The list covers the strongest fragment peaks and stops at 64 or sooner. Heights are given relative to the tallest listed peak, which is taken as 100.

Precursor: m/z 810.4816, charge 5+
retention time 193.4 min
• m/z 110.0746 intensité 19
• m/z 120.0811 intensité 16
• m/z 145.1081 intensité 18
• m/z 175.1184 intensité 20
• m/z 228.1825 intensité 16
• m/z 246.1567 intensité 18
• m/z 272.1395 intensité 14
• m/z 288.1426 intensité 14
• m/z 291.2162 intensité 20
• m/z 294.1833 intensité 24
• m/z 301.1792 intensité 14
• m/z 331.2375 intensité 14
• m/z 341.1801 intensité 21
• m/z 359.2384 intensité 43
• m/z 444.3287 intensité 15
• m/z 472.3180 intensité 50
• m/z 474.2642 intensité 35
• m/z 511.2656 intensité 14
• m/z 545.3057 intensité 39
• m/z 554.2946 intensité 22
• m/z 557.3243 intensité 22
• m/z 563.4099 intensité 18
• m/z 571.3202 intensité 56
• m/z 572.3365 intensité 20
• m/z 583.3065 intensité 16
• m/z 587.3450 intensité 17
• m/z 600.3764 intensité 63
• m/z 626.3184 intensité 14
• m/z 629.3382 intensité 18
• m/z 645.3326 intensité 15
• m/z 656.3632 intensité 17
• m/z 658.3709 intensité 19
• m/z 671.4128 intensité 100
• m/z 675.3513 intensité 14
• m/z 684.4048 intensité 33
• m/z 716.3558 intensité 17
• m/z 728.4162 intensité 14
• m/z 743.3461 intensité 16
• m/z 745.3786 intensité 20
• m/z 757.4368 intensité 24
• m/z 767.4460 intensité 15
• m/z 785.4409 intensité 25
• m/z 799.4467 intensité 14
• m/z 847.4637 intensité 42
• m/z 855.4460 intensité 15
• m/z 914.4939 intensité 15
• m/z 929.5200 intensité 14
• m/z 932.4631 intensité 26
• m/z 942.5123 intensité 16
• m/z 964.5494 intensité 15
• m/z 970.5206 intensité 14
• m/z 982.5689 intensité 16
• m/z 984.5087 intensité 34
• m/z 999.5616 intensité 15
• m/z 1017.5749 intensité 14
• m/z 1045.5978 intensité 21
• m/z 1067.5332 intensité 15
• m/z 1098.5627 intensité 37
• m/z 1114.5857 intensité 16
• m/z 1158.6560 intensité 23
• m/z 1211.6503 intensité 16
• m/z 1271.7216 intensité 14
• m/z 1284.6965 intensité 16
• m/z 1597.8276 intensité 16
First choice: (+144.10)-TILQAPLTVLSTTLLRPYLLVGVETINHYLPGLER, fairly confident
Mods: an iTRAQ 4-plex tag on the N-terminus; Monoisotopic mass: 4047.3258 Da; Share of listed intensity explained: 44%; Cleavages seen: 14 of 34; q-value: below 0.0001; Observed mass: 4047.372 Da; Residues whose order the peaks leave open: P6-V21, G22-T25, G32-E34
Fragment annotation: 145.1081 intact tag, 175.1184 y1, 246.1567 b1, 359.2384 b2, 444.3287 a3, 472.3180 b3, 474.2642 y4, 511.2656 int HYLP, 554.2946 y5-NH3, 571.3202 y5, 600.3764 b4, 671.4128 b5, 684.4048 y6, 847.4637 y7, 984.5087 y8, 1098.5627 y9, 1211.6503 y10, 1597.8276 y14

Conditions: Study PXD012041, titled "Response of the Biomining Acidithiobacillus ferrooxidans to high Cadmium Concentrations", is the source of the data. Organism: Acidithiobacillus ferrooxidans ATCC 53993. Cells washed, sonicated; proteins precipitated, reduced (TCEP), alkylated (MMTS), trypsin-digested, iTRAQ 4-plex labelled (114 control, 115 adapted 100 mM CdSO4, 116 75 mM CdSO4 shock), pooled; nanoLC C18 250 min gradient, TripleTOF 5600 IDA. Sample details: strain: ATCC 53993; material: cells; itraq mix: control (114), adapted to 100 mM CdSO4 (115), 60 min shock in 75 mM CdSO4 (116). The peptides come from proteins digested with trypsin. Spectra were acquired on TripleTOF 5600.